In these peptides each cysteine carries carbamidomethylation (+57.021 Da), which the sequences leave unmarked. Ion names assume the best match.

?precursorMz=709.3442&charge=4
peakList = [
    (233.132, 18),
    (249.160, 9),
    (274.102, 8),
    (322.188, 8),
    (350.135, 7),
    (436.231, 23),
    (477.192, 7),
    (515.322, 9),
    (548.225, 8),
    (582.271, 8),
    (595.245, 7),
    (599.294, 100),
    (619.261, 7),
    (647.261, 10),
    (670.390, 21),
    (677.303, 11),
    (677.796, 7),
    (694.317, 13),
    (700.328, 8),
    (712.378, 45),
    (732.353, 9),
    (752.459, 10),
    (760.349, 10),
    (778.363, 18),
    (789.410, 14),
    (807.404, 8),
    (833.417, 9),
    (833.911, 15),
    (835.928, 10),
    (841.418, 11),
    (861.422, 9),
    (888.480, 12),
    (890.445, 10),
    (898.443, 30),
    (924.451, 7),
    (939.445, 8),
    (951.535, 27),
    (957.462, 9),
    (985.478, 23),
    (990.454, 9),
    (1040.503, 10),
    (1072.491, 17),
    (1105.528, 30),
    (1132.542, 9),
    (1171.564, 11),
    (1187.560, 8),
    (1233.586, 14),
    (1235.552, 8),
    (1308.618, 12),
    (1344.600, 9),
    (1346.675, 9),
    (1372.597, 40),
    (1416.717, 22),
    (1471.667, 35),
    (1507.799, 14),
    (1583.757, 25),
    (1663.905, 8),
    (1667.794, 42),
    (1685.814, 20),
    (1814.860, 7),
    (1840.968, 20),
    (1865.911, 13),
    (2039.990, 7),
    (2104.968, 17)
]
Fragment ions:
322.19	y2
436.23	y3
599.29	y4
712.38	y5
841.42	y6
898.44	y7
985.48	y8
1132.54	y9
1233.59	y10
1346.68	y11
2039.99	y18
582.27	y4-NH3
477.19	b4-NH3
778.36	b7-NH3
1372.60	b13-NH3
1471.67	b14-NH3
1583.76	b15-H2O
2104.97	b20-H2O
274.10	DGT internal
595.25	PDGTSH internal
Putative peptide: QPMHSTLPDGTSHVITFSGEIYNFR
Confidence in the match: 0.90
Elemental formula: C126H188N34O39S | Calculated monoisotopic mass: 2833.3494 Da | Matched intensity: 44% | From protein: asparagine synthase (glutamine-hydrolyzing) (asnO2, A0ABY3YU25) | Species: Streptomyces rimosus | Residues the ladder does not order: Q1-L7, P8-V14, F24-R25

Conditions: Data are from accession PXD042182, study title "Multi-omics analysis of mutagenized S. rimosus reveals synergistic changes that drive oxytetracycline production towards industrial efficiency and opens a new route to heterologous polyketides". The sample is from Streptomyces rimosus subsp. rimosus. Conditions of this sample: material: cells. Digestion: trypsin. Instrument for these spectra: Q Exactive HF. Peaks come from MaxQuant's processed lists, in which most multiply charged fragments are given as 1+.